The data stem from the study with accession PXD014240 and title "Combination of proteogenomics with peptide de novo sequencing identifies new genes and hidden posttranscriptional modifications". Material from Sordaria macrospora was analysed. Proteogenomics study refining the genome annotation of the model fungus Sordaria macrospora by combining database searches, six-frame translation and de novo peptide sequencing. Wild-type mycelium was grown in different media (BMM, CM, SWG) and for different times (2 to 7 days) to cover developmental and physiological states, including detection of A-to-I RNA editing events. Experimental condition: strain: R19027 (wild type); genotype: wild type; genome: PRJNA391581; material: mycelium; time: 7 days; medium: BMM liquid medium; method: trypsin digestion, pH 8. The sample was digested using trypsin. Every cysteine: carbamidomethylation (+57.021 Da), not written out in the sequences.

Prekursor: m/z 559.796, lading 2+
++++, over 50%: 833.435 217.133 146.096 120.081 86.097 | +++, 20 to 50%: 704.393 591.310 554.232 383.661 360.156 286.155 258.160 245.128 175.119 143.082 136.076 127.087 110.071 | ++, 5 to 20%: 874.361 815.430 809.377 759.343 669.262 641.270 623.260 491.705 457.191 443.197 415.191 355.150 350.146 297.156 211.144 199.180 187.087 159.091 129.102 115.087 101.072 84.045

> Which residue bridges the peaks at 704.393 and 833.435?
Peak-to-peak difference 129.042; matches glutamate (E), residue mass 129.043.

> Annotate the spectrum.
175.119 is y1 | 591.310 is y5 | 704.393 is y6 | 833.435 is y7 | 286.155 is b2 | 815.430 is y7-H2O | 258.160 is a2 | 84.045 is Imm-E-H2O | 86.097 is Imm-L/I | 159.091 is Imm-W

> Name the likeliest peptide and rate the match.
VWELSTIDR
Certainty: near certain
Runners-up: none close

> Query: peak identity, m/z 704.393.
Assignment for m/z 704.393: y6, i.e. the last 6 residues (LSTIDR), charge 1+.

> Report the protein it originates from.
Nucleoporin NUP82 (SMACR_05282, A0A8S8ZLS3), residues 209 to 217.

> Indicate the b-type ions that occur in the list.
b2.